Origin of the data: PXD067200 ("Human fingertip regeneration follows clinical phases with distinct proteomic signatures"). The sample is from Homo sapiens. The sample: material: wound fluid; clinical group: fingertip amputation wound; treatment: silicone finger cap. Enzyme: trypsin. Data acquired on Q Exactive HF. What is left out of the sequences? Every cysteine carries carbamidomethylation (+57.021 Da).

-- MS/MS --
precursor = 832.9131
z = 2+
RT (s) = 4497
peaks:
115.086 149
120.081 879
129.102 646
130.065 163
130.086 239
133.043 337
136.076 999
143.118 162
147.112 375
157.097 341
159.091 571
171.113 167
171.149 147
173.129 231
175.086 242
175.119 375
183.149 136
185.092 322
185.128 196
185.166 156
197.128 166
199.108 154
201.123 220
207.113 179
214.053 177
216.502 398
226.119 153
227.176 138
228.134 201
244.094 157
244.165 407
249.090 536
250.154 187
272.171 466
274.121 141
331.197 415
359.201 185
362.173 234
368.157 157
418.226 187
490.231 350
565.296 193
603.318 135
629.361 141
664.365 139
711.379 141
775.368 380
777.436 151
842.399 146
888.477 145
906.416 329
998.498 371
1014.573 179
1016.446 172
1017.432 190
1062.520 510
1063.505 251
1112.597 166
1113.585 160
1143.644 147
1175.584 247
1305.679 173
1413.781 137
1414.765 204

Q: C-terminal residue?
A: R, that is, arginine.

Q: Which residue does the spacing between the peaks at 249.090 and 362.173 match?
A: Taking the difference yields 113.083, in agreement with leucine or isoleucine (L/I), residue mass 113.084.

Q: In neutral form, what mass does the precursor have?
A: 1663.812 Da; that is (m/z − 1.00728) times 2.

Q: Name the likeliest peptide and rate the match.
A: TM[+15.9949]LQIGVMPM[+15.9949]LNER
Certainty: 98%
Also possible: none in contention

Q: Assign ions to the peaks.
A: 175.119: y1, 185.092: b2-64, 249.090: b2, 362.173: b3, 490.231: b4, 603.318: b5, 711.379: y6-64, 775.368: y6, 906.416: y7, 1062.520: y9, 1175.584: y10

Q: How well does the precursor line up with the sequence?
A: The calculated m/z equals 832.9121; accordingly, the error equals +1.2 ppm.

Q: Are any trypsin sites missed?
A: Missed cleavages: none.

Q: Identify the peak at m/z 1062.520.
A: m/z 1062.520 is labelled y9, which refers to the last 9 residues (GVMPMLNER), charge 1+.